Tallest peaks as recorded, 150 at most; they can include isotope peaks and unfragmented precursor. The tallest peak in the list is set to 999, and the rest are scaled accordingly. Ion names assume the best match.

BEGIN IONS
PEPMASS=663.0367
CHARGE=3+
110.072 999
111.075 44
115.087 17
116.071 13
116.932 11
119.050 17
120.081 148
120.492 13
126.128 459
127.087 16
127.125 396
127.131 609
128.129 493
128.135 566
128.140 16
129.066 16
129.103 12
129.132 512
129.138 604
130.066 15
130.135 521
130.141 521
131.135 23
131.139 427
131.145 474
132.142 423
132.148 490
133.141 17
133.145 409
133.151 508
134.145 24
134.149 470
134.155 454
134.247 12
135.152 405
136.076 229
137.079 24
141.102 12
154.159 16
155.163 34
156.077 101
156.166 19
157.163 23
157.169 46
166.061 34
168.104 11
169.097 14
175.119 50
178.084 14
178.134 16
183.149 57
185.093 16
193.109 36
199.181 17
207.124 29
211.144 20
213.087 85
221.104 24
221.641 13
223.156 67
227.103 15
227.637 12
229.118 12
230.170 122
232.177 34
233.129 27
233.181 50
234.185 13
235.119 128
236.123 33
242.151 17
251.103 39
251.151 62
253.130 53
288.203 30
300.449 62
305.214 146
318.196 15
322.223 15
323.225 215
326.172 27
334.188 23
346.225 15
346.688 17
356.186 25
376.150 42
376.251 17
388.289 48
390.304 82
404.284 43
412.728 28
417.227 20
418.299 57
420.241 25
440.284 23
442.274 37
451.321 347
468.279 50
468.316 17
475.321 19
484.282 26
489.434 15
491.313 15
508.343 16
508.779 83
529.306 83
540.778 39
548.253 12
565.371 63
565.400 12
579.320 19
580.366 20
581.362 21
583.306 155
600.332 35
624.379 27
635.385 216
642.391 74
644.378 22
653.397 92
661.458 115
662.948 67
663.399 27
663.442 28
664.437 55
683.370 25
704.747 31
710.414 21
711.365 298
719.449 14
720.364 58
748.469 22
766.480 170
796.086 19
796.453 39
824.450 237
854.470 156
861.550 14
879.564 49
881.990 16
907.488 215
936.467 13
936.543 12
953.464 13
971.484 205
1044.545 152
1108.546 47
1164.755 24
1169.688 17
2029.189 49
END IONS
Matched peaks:
mz,ion
451.321,y1
653.397,y2
766.480,y3
879.564,y4
440.284,y4^2
468.279,b1
583.306,b2
711.365,b3
824.450,b4
971.484,b5
1108.546,b6
635.385,y2-18
748.469,y3-18
861.550,y4-18
907.488,b5-64
1044.545,b6-64
683.370,a3
796.453,a4
223.156,int. HL-28
242.151,int. QL
251.151,int. HL
110.072,immonium H
136.076,immonium Y
305.214,whole tag
126.128,reporter ion
127.125,reporter ion
127.131,reporter ion
128.129,reporter ion
128.135,reporter ion
128.140,reporter ion
129.132,reporter ion
129.138,reporter ion
130.135,reporter ion
130.141,reporter ion
131.135,reporter ion
131.139,reporter ion
131.145,reporter ion
132.142,reporter ion
132.148,reporter ion
133.141,reporter ion
133.145,reporter ion
133.151,reporter ion
134.145,reporter ion
134.149,reporter ion
134.155,reporter ion
135.152,reporter ion
111.075,immonium H 13C
137.079,immonium Y 13C
Best hit: [TMTpro]-YDQLM[Oxidation]HLLW[Oxidation]K[TMTpro]
How sure: highly likely
Modified residues: a TMTpro tag on the N-terminus, oxidation on M5, oxidation on W9 and a TMTpro tag on K10
Explained intensity: 77%
Bond coverage: 9 of 9
Source protein: NADH-ubiquinone oxidoreductase chain 1 (MT-ND1, P03886)
Residues: 282-291
Protein's organism: Homo sapiens
Stretches of unproven order: none

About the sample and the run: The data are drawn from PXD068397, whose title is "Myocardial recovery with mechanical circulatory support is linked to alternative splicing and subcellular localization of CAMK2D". The sample material stems from Homo sapiens. The study seeks molecular signatures of myocardial recovery (reverse remodeling) after left ventricular assist device support in heart failure. Paired pre- and post-LVAD myocardial samples from responders and non-responders, plus non-failing control hearts, were profiled by RNA-seq and TMT proteomics and phosphoproteomics, with follow-up in rodent cardiomyocytes and engineered heart tissues. Digestion was done with trypsin. Instrument for these spectra: Q Exactive HF-X. Fragment peaks have been charge-reduced to 1+ wherever their charge could be determined.